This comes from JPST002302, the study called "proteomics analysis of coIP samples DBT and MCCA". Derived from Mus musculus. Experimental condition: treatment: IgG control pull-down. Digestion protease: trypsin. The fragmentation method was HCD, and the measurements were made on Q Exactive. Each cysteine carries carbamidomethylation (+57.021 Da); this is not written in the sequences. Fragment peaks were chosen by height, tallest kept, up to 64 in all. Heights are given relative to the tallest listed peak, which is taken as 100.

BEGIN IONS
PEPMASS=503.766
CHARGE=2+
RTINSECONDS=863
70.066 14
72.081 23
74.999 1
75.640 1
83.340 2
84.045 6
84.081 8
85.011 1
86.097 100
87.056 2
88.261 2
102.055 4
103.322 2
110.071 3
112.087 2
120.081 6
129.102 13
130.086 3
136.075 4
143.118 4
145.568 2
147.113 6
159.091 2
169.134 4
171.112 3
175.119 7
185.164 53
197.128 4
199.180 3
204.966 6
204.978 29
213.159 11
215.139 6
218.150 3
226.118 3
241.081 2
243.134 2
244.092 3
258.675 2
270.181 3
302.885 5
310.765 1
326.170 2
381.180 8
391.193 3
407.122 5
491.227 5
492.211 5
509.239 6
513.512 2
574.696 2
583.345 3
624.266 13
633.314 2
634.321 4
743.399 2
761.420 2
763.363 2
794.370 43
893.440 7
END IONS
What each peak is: 72.081 (Imm-V); 84.045 (Imm-Q-NH3); 84.081 (Imm-K-NH3); 86.097 (Imm-L/I); 129.102 (y1-H2O); 130.086 (y1-NH3); 143.118 (int GL-CO); 147.113 (y1); 171.112 (int GL); 185.164 (a2); 213.159 (b2); 218.150 (y2); 244.092 (int DQ); 270.181 (b3); 381.180 (y3); 407.122 (int DQM[+31.9898]); 491.227 (y4-H2O); 492.211 (y4-NH3); 509.239 (y4); 624.266 (y5); 794.370 (y7); 893.440 (y8)
Best candidate: IVGLDQM[+31.9898]AK
Confidence in the match: 0.90
Modified residues: dioxidation on M7 | Elemental formula: C42H75N11O15S | Calculated mass: 1005.5165 Da | Source protein: Myosin-11 (Myh11, O08638) | Precursor neutral mass: 1005.517 Da | Order not shown by the fragments: none